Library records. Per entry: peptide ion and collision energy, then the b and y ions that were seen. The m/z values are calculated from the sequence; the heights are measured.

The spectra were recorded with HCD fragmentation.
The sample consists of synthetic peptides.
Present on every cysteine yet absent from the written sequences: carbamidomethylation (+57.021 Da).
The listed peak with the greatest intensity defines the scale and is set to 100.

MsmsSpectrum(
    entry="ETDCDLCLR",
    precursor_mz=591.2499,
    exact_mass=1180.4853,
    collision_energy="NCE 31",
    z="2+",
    data=[(175.119,34,"y(1)"),(231.098,9,"b(2)"),(288.203,32,"y(2)"),(418.691,17,"y(6)++"),(448.234,85,"y(3)"),(476.205,2,"y(7)++"),(526.729,4,"y(8)++"),(561.318,76,"y(4)"),(676.345,100,"y(5)"),(836.375,58,"y(6)"),(951.402,75,"y(7)"),(1052.450,8,"y(8)")]
)

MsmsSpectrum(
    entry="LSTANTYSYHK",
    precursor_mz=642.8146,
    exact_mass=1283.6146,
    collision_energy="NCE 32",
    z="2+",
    data=[(147.113,20,"y(1)"),(201.123,41,"b(2)"),(302.171,7,"b(3)"),(373.208,3,"b(4)"),(399.693,2,"y(6)++"),(447.235,23,"y(3)"),(456.714,16,"y(7)++"),(487.251,4,"b(5)"),(492.233,14,"y(8)++"),(534.267,72,"y(4)"),(542.757,35,"y(9)++"),(586.273,28,"y(10)++"),(588.299,2,"b(6)"),(697.330,56,"y(5)"),(798.378,65,"y(6)"),(912.421,100,"y(7)"),(983.458,73,"y(8)"),(1084.506,54,"y(9)"),(1138.516,5,"b(10)"),(1171.538,44,"y(10)")]
)

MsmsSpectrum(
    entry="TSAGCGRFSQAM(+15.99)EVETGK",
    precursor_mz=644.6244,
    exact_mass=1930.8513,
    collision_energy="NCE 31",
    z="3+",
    data=[(147.113,10,"y(1)"),(189.087,53,"b(2)"),(204.134,17,"y(2)"),(260.124,3,"b(3)"),(305.182,38,"y(3)"),(317.146,3,"b(4)"),(405.189,2,"y(7)++"),(434.225,20,"y(4)"),(440.708,4,"y(8)++"),(462.703,1,"b(9)++"),(533.293,15,"y(5)"),(562.251,2,"b(11)++"),(662.336,18,"y(6)"),(690.299,2,"b(7)"),(728.348,27,"y(13)++"),(808.364,23,"y(14)++"),(809.371,21,"y(7)"),(836.875,91,"y(15)++"),(837.367,79,"b(8)"),(864.869,5,"b(16)++"),(872.393,100,"y(16)++"),(880.408,14,"y(8)"),(915.909,26,"y(17)++"),(924.399,4,"b(9)"),(1008.467,1,"y(9)"),(1052.458,3,"b(10)"),(1095.499,3,"y(10)"),(1123.495,2,"b(11)")]
)

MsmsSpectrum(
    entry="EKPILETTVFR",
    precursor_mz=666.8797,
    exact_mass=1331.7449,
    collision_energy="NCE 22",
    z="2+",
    data=[(175.119,2,"y(1)"),(258.145,10,"b(2)"),(322.187,3,"y(2)"),(355.198,1,"b(3)"),(421.256,2,"y(3)"),(468.282,5,"b(4)"),(522.303,2,"y(4)"),(538.311,100,"y(9)++"),(581.366,5,"b(5)"),(602.358,10,"y(10)++"),(623.351,9,"y(5)"),(710.408,2,"b(6)"),(752.394,14,"y(6)"),(811.456,1,"b(7)"),(865.478,15,"y(7)"),(912.504,1,"b(8)"),(978.562,4,"y(8)"),(1011.572,1,"b(9)"),(1075.615,94,"y(9)"),(1158.641,1,"b(10)")]
)

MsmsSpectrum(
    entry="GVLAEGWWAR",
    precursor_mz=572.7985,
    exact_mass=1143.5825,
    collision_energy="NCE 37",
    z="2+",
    data=[(157.097,21,"b(2)"),(175.119,21,"y(1)"),(246.156,9,"y(2)"),(270.181,26,"b(3)"),(341.218,3,"b(4)"),(432.235,14,"y(3)"),(618.315,12,"y(4)"),(675.336,78,"y(5)"),(804.379,77,"y(6)"),(875.416,100,"y(7)"),(970.478,1,"b(9)"),(988.500,39,"y(8)")]
)

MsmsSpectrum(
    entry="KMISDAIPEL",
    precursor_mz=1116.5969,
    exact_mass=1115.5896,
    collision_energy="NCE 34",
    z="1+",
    data=[(260.143,7,"b(2)"),(261.145,1,"y(2)"),(358.197,28,"y(3)"),(373.227,27,"b(3)"),(460.259,9,"b(4)"),(471.281,3,"y(4)"),(575.286,28,"b(5)"),(646.323,84,"b(6)"),(759.407,100,"b(7)"),(856.460,1,"b(8)"),(985.502,2,"b(9)")]
)

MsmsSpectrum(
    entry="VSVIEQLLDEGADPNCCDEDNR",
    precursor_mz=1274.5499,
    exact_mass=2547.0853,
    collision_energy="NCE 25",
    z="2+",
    data=[(175.119,3,"y(1)"),(289.162,12,"y(2)"),(404.189,4,"y(3)"),(648.258,4,"y(5)"),(656.361,11,"b(6)"),(769.445,28,"b(7)"),(808.289,4,"y(6)"),(882.529,15,"b(8)"),(968.320,5,"y(7)"),(997.556,17,"b(9)"),(1082.363,4,"y(8)"),(1126.599,16,"b(10)"),(1179.415,100,"y(9)"),(1183.620,6,"b(11)"),(1294.442,39,"y(10)"),(1365.479,4,"y(11)"),(1369.685,14,"b(13)"),(1422.501,50,"y(12)"),(1551.543,14,"y(13)"),(1666.570,25,"y(14)"),(1779.654,17,"y(15)"),(1892.739,5,"y(16)")]
)

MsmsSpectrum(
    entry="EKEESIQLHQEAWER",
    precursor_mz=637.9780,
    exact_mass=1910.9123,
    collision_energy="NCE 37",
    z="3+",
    data=[(175.119,47,"y(1)"),(258.145,10,"b(2)"),(304.162,13,"y(2)"),(387.187,17,"b(3)"),(478.223,58,"y(7)++"),(490.241,23,"y(3)"),(516.230,2,"b(4)"),(534.765,12,"y(8)++"),(547.777,1,"b(9)++"),(561.278,50,"y(4)"),(598.794,8,"y(9)++"),(611.807,1,"b(10)++"),(655.336,12,"y(10)++"),(690.321,64,"y(5)"),(698.852,19,"y(11)++"),(716.346,2,"b(6)"),(763.373,12,"y(12)++"),(818.379,100,"y(6)"),(827.895,14,"y(13)++"),(844.405,1,"b(7)"),(891.942,1,"y(14)++"),(955.438,95,"y(7)"),(1068.522,42,"y(8)"),(1196.581,23,"y(9)"),(1222.606,1,"b(10)"),(1396.697,3,"y(11)")]
)

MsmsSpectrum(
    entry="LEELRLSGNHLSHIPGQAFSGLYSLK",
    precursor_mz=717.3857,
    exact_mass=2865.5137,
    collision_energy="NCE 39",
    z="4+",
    data=[(147.113,100,"y(1)"),(243.134,39,"b(2)"),(260.197,41,"y(2)"),(347.229,58,"y(3)"),(372.177,8,"b(3)"),(496.264,16,"b(13)+++"),(510.292,52,"y(4)"),(566.309,11,"b(15)+++"),(575.304,89,"b(10)++"),(619.000,11,"y(17)+++"),(631.846,32,"b(11)++"),(634.338,10,"y(12)++"),(641.362,16,"b(5)"),(675.362,71,"b(12)++"),(680.398,50,"y(6)"),(743.892,89,"b(13)++"),(767.430,79,"y(7)"),(800.434,56,"b(14)++"),(877.471,15,"b(16)++"),(914.498,51,"y(8)"),(941.500,18,"b(17)++"),(985.535,41,"y(9)"),(1012.542,50,"b(9)"),(1013.529,30,"y(19)++"),(1170.615,19,"y(11)"),(1262.685,21,"b(11)"),(1349.717,14,"b(12)")]
)

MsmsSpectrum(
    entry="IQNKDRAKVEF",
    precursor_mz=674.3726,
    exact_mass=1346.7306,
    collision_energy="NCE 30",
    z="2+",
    data=[(166.086,6,"y(1)"),(242.150,23,"b(2)"),(295.129,6,"y(2)"),(477.778,24,"b(8)++"),(522.292,4,"y(4)"),(527.312,66,"b(9)++"),(553.801,13,"y(9)++"),(591.833,100,"b(10)++"),(599.315,4,"b(5)"),(617.831,26,"y(10)++"),(749.430,10,"y(6)"),(826.453,4,"b(7)"),(864.457,12,"y(7)"),(954.548,19,"b(8)"),(992.552,10,"y(8)"),(1053.616,12,"b(9)"),(1106.595,37,"y(9)")]
)

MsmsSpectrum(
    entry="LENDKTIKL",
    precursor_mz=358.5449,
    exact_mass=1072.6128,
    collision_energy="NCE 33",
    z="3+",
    data=[(132.102,50,"y(1)"),(187.144,18,"y(3)++"),(243.134,19,"b(2)"),(260.197,100,"y(2)"),(301.715,5,"y(5)++"),(359.229,4,"y(6)++"),(373.281,13,"y(3)"),(416.250,7,"y(7)++"),(471.766,11,"b(8)++"),(472.204,5,"b(4)"),(474.329,20,"y(4)"),(480.772,7,"y(8)++"),(600.299,3,"b(5)"),(602.424,14,"y(5)"),(701.346,16,"b(6)"),(717.451,20,"y(6)"),(831.493,5,"y(7)")]
)

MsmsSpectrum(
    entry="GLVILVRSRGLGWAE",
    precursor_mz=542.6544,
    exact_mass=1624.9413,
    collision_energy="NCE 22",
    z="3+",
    data=[(148.060,36,"y(1)"),(171.113,14,"b(2)"),(219.098,14,"y(2)"),(270.181,9,"b(3)"),(383.265,2,"b(4)"),(496.349,1,"b(5)"),(516.273,1,"y(9)++"),(565.807,8,"y(10)++"),(582.882,3,"b(11)++"),(611.393,4,"b(12)++"),(622.349,19,"y(11)++"),(678.891,59,"y(12)++"),(704.433,43,"b(13)++"),(728.425,85,"y(13)++"),(739.951,100,"b(14)++")]
)

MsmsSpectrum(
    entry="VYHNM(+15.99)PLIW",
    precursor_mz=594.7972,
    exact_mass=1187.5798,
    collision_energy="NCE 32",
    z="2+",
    data=[(205.097,99,"y(1)"),(318.181,27,"y(2)"),(331.142,31,"b(5)++"),(379.668,31,"b(6)++"),(400.198,10,"b(3)"),(436.210,8,"b(7)++"),(514.241,15,"b(4)"),(661.276,100,"b(5)"),(758.329,11,"b(6)"),(871.413,67,"b(7)"),(984.497,27,"b(8)")]
)

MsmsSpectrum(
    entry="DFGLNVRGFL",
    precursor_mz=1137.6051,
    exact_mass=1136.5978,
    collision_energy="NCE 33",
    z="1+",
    data=[(263.103,4,"b(2)"),(320.124,18,"b(3)"),(433.208,7,"b(4)"),(492.293,6,"y(4)"),(547.251,10,"b(5)"),(591.361,5,"y(5)"),(646.320,8,"b(6)"),(705.404,2,"y(6)"),(802.421,18,"b(7)"),(818.488,1,"y(7)"),(859.442,3,"b(8)"),(875.510,4,"y(8)"),(1006.510,4,"b(9)"),(1022.578,100,"y(9)")]
)